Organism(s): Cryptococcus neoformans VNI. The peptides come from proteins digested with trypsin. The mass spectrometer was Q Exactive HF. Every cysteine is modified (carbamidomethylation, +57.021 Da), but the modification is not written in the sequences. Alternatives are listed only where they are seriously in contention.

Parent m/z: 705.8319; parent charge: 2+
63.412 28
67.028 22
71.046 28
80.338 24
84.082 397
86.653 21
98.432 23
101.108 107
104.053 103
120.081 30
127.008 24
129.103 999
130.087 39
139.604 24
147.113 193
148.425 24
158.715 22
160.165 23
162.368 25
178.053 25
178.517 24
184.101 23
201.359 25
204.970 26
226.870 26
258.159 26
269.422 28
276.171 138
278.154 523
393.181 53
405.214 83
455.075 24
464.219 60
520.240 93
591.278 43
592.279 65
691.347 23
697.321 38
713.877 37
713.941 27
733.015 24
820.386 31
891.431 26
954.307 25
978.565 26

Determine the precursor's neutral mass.
1409.649 Da, found by subtracting 1.00728 from the m/z and multiplying the difference by 2.

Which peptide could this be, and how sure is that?
KFEDAEVQADMK
Estimated probability: 99%

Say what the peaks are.
84.082 immonium K-NH3; 101.108 a1; 104.053 immonium M; 120.081 immonium F; 129.103 y1-H2O; 130.087 y1-NH3; 147.113 y1; 258.159 b2-H2O; 276.171 b2; 278.154 y2; 393.181 y3; 405.214 b3; 464.219 y4; 520.240 b4; 591.278 b5; 592.279 y5; 691.347 y6; 697.321 precursor-NH3²⁺; 820.386 y7; 891.431 y8

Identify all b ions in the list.
b2, b3, b4 and b5.

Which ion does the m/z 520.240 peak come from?
m/z 520.240 represents b4, namely the first 4 residues (KFED), charge 1+.

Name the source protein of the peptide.
Transcriptional coregulator SSA1 (SSA1, J9VZ70), residues 75 to 86.

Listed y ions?
y1, y2, y3, y4, y5, y6, y7 and y8.